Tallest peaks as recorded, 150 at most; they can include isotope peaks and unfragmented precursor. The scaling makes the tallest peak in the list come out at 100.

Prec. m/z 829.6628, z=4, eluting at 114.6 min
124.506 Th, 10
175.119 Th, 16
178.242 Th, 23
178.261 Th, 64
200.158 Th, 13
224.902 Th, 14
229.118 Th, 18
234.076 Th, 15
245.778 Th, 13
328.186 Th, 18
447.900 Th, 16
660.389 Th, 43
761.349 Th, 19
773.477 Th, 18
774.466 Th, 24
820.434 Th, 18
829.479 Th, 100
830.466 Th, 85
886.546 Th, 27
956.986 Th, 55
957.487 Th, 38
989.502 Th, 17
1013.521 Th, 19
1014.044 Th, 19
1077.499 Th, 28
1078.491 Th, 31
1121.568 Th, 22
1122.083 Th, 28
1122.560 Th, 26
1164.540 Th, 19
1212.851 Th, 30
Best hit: QAFDDAIAELDTLSEESYKDSTLIMQLLR
Estimated confidence: strong
PTMs: none
Theoretical neutral mass: 3314.6228 Da
Precursor mass error: -0.2 ppm
Backbone bonds with an ion: 8 of 28
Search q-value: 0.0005
Precursor neutral mass: 3314.622 Da
Residues whose order the peaks leave open: Q1-I7, A8-L10, D11-T12, S14-T22, M25-L28
Fragment assignments:
175.119	y1+
660.389	y5+
773.477	y6+
886.546	y7+
956.986	y16++
1013.521	y17++
1121.568	y19++
761.349	b7+
957.487	y16++ M+1

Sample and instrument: Yeast (Saccharomyces cerevisiae) strains expressing HA-tagged Tom40 or a Tom40-18 variant were compared with a pdr5-deletion strain carrying the empty p426-ADH vector, four replicates each. The design likely probes proteins associated with the mitochondrial outer membrane translocase Tom40. Experimental condition: organism: Saccharomyces cerevisiae. Cleavage enzyme: trypsin. Fragmentation used: HCD.